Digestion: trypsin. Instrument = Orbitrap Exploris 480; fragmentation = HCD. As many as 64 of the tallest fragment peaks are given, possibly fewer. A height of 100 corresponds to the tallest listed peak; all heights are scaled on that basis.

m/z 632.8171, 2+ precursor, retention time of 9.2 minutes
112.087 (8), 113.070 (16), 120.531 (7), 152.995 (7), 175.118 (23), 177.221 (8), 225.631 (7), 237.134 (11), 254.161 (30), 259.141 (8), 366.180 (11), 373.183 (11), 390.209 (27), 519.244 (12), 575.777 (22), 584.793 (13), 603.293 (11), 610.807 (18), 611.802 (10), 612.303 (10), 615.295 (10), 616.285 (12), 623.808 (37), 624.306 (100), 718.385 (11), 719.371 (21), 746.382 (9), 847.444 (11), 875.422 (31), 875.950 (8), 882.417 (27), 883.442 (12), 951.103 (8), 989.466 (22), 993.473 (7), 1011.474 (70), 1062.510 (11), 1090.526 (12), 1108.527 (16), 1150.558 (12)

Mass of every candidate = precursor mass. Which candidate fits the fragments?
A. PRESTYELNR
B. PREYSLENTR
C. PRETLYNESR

Best fit: B
b and y ions matched to peaks: 5 for A, 11 for B and 5 for C.

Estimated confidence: 0.99
Interpreted peaks: imm. R-NH3 (112.09), y1 (175.12), b2-NH3 (237.13), b2 (254.16), y2-NH3 (259.14), b3-NH3 (366.18), y3-NH3 (373.18), y3 (390.21), y4 (519.24), y9-NH3++ (575.78), b5-H2O (615.30), prec-H2O++ (623.81), prec-NH3++ (624.31), a6 (718.39), y6 (719.37), b6 (746.38), b7 (875.42), y7 (882.42), b8 (989.47), y8-H2O (993.47), y8 (1011.47), b9 (1090.53), y9-NH3 (1150.56)